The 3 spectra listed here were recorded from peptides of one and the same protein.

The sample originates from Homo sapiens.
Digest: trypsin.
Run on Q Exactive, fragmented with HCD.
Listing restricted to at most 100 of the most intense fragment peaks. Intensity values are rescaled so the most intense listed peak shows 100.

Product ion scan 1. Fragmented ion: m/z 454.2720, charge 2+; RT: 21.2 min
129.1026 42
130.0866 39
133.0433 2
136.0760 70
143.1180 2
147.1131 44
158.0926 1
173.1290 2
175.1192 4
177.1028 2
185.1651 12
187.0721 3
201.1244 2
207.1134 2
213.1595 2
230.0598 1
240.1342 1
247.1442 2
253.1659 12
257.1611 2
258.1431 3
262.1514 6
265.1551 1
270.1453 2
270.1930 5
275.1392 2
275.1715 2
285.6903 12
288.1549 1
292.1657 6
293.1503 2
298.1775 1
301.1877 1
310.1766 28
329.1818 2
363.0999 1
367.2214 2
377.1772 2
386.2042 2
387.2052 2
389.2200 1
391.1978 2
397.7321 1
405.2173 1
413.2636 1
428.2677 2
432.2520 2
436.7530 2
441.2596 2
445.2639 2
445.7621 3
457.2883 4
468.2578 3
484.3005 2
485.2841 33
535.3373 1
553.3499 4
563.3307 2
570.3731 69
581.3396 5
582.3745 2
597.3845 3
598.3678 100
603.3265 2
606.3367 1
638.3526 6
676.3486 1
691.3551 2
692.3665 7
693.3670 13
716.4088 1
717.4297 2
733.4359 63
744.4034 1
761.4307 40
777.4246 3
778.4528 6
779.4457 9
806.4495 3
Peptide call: LRGTGLYK
Estimated probability: 0.99
Annotated peaks: y(1) +K (147.1131) | y(2) +Y (310.1766) | y(6) (638.3526) | y(7)^2 +R (397.7321) | b(2) +LR (270.1930) | b(5) +GTG (485.2841) | b(6) +L (598.3678) | b(7) +Y (761.4307) | y(1)-18 (129.1026) | y(1)-17 (130.0866) | y(2)-18 (292.1657) | y(2)-17 (293.1503) | y(7)-17 (777.4246) | y(7)-17^2 (389.2200) | b(2)-17 (253.1659) | b(5)-17 (468.2578) | b(7)-17 (744.4034) | a(5) (457.2883) | a(6) (570.3731) | a(7) (733.4359) | precursor-18^2 (445.2639) | precursor-17^2 (445.7621) | internal-GTGL (329.1818) | immonium Y (136.0760)

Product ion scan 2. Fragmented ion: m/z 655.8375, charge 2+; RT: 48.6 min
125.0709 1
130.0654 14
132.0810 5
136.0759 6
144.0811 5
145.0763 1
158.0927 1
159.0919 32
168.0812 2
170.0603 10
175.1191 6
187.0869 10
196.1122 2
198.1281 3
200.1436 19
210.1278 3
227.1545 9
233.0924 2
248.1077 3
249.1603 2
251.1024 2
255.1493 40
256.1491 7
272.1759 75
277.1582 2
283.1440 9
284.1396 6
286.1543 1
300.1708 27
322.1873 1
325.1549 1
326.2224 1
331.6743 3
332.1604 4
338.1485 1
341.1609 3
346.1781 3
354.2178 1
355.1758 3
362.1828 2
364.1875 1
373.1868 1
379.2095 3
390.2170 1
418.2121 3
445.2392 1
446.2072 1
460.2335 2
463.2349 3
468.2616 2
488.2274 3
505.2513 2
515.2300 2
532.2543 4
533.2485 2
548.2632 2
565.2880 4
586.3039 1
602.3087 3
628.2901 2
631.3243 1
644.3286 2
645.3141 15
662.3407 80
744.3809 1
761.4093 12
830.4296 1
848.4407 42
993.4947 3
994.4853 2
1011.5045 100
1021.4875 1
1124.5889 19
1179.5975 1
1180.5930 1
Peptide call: WLYSVPWGFR
Estimated probability: 0.99
Annotated peaks: y(1) +R (175.1191) | y(2) +F (322.1873) | y(3) +G (379.2095) | y(4) +W (565.2880) | y(5) +P (662.3407) | y(5)^2 (331.6743) | y(6) +V (761.4093) | y(7) +S (848.4407) | y(8) +Y (1011.5045) | y(9) +L (1124.5889) | b(2) +WL (300.1708) | b(3) +Y (463.2349) | y(1)-17 (158.0927) | y(3)-17 (362.1828) | y(4)-17 (548.2632) | y(5)-17 (645.3141) | y(6)-17 (744.3809) | y(7)-18 (830.4296) | y(8)-18 (993.4947) | y(8)-17 (994.4853) | b(4)-18 (532.2543) | b(5)-18 (631.3243) | a(2) (272.1759) | internal-YS-18 (233.0924) | internal-YS (251.1024) | internal-PW (284.1396) | internal-PWG (341.1609) | internal-LYS-18 (346.1781) | internal-LYS (364.1875) | internal-PWGF (488.2274) | immonium Y (136.0759) | immonium W (159.0919)

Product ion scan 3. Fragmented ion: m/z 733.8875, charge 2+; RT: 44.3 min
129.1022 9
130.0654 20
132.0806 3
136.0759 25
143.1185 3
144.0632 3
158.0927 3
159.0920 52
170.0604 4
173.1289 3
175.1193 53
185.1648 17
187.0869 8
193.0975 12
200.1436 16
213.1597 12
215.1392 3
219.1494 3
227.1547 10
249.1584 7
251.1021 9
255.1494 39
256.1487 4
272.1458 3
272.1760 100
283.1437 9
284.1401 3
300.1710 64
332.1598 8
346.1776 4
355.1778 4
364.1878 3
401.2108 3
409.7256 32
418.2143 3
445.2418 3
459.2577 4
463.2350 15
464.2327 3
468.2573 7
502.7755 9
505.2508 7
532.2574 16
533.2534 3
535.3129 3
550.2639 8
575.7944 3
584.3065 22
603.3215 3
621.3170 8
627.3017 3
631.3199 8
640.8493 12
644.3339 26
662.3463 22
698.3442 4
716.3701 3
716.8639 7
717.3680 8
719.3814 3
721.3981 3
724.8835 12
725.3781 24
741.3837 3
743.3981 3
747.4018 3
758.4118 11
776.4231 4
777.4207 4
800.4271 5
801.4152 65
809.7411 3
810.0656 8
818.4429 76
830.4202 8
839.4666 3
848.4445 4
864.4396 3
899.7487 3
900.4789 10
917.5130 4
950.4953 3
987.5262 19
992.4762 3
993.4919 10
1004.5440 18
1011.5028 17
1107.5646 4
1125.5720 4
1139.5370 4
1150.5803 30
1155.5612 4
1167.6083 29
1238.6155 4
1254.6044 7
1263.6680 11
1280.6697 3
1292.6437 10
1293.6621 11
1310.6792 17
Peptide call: WLYSVPWGFRR
Estimated probability: 0.99
Annotated peaks: y(1) +R (175.1193) | y(4) +GFR (535.3129) | y(6) +PW (818.4429) | y(6)^2 (409.7256) | y(7) +V (917.5130) | y(7)^2 (459.2577) | y(8) +S (1004.5440) | y(8)^2 (502.7755) | y(9) +Y (1167.6083) | y(9)^2 (584.3065) | y(10)^2 +L (640.8493) | b(2) +WL (300.1710) | b(3) +Y (463.2350) | b(4) +S (550.2639) | y(1)-17 (158.0927) | y(6)-17 (801.4152) | y(6)-17^2 (401.2108) | y(7)-17 (900.4789) | y(8)-17 (987.5262) | y(9)-17 (1150.5803) | y(9)-17^2 (575.7944) | y(10)-17 (1263.6680) | b(4)-18 (532.2574) | b(5)-18 (631.3199) | a(2) (272.1760) | precursor-18^2 (724.8835) | precursor-17^2 (725.3781) | internal-YS (251.1021) | internal-PW (284.1401) | internal-LYS-18 (346.1776) | internal-LYS (364.1878) | internal-PWGFR (644.3339) | immonium Y (136.0759) | immonium W (159.0920)

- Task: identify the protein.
  Lactase-like protein (LCTL, Q6UWM7).

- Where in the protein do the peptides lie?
  LRGTGLYK (221-228), WLYSVPWGFR (383-392), WLYSVPWGFRR (383-393).

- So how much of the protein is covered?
  A total of 19 of 567 residues (3%).